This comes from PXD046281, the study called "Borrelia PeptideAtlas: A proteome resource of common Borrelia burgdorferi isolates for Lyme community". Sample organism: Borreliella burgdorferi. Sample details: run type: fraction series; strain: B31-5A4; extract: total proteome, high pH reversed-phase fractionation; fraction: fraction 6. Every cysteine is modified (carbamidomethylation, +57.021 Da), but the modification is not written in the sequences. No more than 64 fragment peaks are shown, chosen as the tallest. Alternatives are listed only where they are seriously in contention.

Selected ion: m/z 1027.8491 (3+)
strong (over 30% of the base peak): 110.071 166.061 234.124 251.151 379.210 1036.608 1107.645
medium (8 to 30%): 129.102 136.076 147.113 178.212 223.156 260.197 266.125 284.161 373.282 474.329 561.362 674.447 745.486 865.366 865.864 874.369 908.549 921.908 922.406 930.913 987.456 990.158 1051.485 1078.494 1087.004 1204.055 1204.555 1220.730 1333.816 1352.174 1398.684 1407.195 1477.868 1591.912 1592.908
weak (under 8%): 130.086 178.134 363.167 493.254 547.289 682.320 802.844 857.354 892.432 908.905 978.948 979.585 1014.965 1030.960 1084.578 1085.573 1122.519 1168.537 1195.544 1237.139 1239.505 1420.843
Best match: none found
Precursor neutral mass: 3080.525 Da